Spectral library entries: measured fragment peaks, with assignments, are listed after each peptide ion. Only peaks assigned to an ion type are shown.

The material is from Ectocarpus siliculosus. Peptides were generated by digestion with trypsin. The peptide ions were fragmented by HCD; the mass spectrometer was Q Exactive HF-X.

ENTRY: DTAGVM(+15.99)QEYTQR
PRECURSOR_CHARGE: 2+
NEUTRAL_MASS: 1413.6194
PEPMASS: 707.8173
mz  RA  assignment
129.1026  14  int GV-CO
157.0972  8  int GV
173.0920  6  int TA
175.1189  29  y1
189.0869  26  a2
199.0713  63  b2-H2O
217.0818  31  b2
228.1348  11  int AGV
230.1139  5  int TQ
247.1112  6  int VM(+15.99)
258.1086  5  int QE
270.1082  50  b3-H2O
276.1010  14  int M(+15.99)Q
286.1521  4  y2-NH3
288.1186  14  b3
303.1767  18  y2
304.1312  8  int GVM(+15.99)
327.1291  13  b4-H2O
345.1401  77  b4
375.1667  9  int VM(+15.99)Q
404.2250  41  y3
405.1454  7  int M(+15.99)QE
416.2141  15  a5
426.1973  10  b5-H2O
444.2100  15  b5
454.2175  10  y7-CH4SO(2+)
477.2125  4  y7-H2O(2+)
477.7014  10  y7-NH3(2+)
486.2152  36  y7(2+)
527.2426  9  b6-CH4SO
532.2599  5  y9-CH4SO(2+)
535.7491  7  y8(2+)
564.2607  6  y9(2+)
567.2885  54  y4
567.7831  7  y10-CH4SO(2+)
599.7816  16  y10(2+)
675.8137  6  p-CH4SO(2+)
696.3304  42  y5
806.3752  5  y6-H2O
807.3672  13  y6-NH3
824.3886  75  y6
907.4256  64  y7-CH4SO
953.4105  5  y7-H2O
954.3984  10  y7-NH3
971.4238  100  y7
1006.4929  10  y8-CH4SO
1063.5155  32  y9-CH4SO
1070.4915  11  y8
1127.5122  41  y9
1134.5574  12  y10-CH4SO
1198.5531  12  y10
Certainty: 99%

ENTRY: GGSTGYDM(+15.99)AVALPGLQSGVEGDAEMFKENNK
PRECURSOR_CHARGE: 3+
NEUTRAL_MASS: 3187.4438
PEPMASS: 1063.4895
mz  RA  assignment
242.1492  3  int LQ
268.1648  5  int LPG
285.1188  5  b4-H2O
375.1992  6  y3
396.2232  12  int PGLQ
483.2534  3  int PGLQS
504.2398  8  y4
505.1972  4  b6-H2O
632.3346  9  y5
638.2391  3  b7
641.7869  3  y11(2+)
706.3102  4  y12(2+)
767.2625  3  b8-H2O
779.4055  7  y6
792.3096  3  b9-CH4SO
827.8694  5  y15(2+)
838.2944  4  b9-H2O
856.3041  3  b9
883.3862  5  y16-NH3(2+)
891.3813  4  b10-CH4SO
891.9005  4  y16(2+)
892.3959  5  y16(2+) 13C
910.4459  7  y7
937.3654  5  b10-H2O
948.4456  3  y17(2+)
955.3775  5  b10
962.4253  5  b11-CH4SO
976.9520  3  y18(2+)
977.4493  5  y18(2+) 13C
1016.4710  8  y19-H2O(2+)
1016.9686  16  y19-NH3(2+)
1025.4783  100  y19(2+)
1039.4823  6  y8
1073.5107  4  y20-NH3(2+)
1075.5005  4  b12-CH4SO
1082.0209  19  y20(2+)
1110.5215  12  y9
1117.5433  19  y21(2+)
1121.4897  8  b12-H2O
1139.5018  12  b12
1167.0809  9  y22(2+)
1202.5986  6  y23(2+)
1225.5504  4  y10
1282.5708  16  y11
1333.6172  5  y25(2+)
1394.5970  3  y12-NH3
1411.6139  17  y12
1510.6831  4  y13
1567.7039  8  y14
1654.7333  12  y15
1765.7687  4  y16-NH3
1782.8027  3  y16
Certainty: 99%

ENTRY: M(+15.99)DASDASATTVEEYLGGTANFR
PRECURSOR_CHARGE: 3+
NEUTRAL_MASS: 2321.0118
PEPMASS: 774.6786
mz  RA  assignment
173.0918  3  int AT
173.1287  3  int TV-CO
175.1191  7  y1
201.1232  4  int TV
229.1172  6  int VE
241.0811  5  int EE-H2O
259.0921  12  int EE
263.0695  6  b2
322.1866  5  y2
334.1068  7  b3
358.1613  3  int VEE
421.1385  3  b4
436.2284  6  y3
507.2668  9  y4
536.1651  3  b5
607.2045  6  b6
608.3156  7  y5
665.3346  30  y6
676.2208  4  b7-H2O
694.2344  4  b7
704.3467  8  y7-H2O
722.3561  100  y7
747.2595  3  b8-H2O
765.2708  5  b8
818.4180  3  y8-NH3
835.4407  31  y8
848.3055  5  b9-H2O
866.3112  4  b9
949.3505  9  b10-H2O
967.3677  4  b10
998.5036  17  y9
1048.4154  6  b11-H2O
1066.4321  4  b11
1127.5454  8  y10
1195.4789  4  b12
1238.5814  2  y11-H2O
1239.5906  3  y11-H2O 13C
1256.5870  12  y11
1306.5013  3  b13-H2O
1324.5297  6  b13
Certainty: 99%

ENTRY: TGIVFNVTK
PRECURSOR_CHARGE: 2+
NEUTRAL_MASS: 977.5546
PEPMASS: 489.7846
mz  RA  assignment
72.0816  14  Imm-V
74.0608  17  a1
84.0815  20  Imm-K-NH3
86.0971  100  Imm-L/I
120.0812  17  Imm-F
129.1026  16  y1-H2O
130.0867  8  y1-NH3
131.0817  11  a2
147.1131  12  y1
159.0771  18  b2
248.1607  11  y2
272.1611  14  b3
347.2292  5  y3
361.1870  11  int VFN
461.2722  8  y4
608.3400  18  y5
707.4099  23  y6
Certainty: 99%